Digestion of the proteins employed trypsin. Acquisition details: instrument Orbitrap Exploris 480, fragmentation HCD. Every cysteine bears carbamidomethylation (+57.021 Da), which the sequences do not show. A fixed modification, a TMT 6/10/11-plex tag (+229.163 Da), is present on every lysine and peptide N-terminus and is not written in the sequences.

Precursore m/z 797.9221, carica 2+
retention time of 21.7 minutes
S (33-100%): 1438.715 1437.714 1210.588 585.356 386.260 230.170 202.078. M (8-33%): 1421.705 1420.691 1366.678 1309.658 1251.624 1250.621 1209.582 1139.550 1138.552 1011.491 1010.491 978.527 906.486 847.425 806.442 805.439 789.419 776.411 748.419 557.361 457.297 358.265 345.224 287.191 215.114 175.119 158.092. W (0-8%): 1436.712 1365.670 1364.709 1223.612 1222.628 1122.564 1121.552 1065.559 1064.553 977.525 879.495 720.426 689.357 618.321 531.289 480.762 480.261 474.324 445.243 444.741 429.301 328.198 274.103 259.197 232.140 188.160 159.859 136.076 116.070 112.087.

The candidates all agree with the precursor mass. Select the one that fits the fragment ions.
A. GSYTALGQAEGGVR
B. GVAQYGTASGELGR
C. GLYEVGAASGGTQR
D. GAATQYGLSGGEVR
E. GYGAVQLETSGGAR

Choice B (GVAQYGTASGELGR). How many b and y ions does each candidate match? 2 for A, 20 for B, 2 for C, 2 for D and 3 for E.

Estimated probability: 99%
Peak annotations: 175.119 -> y(1); 232.140 -> y(2); 345.224 -> y(3); 531.289 -> y(5); 618.321 -> y(6); 689.357 -> y(7); 847.425 -> y(9); 1010.491 -> y(10); 1138.552 -> y(11); 1209.582 -> y(12); 287.191 -> b(1); 386.260 -> b(2); 457.297 -> b(3); 585.356 -> b(4); 748.419 -> b(5); 805.439 -> b(6); 906.486 -> b(7); 977.525 -> b(8); 1064.553 -> b(9); 1250.621 -> b(11); 158.092 -> y(1)-NH3; 215.114 -> y(2)-NH3; 328.198 -> y(3)-NH3; 259.197 -> a(1); 358.265 -> a(2); 429.301 -> a(3); 557.361 -> a(4); 720.426 -> a(5); 1222.628 -> a(11); 274.103 -> internal-SGE; 112.087 -> R-NH3 immonium; 136.076 -> Y immonium; 230.170 -> cleaved tag; 806.442 -> b(6) isotope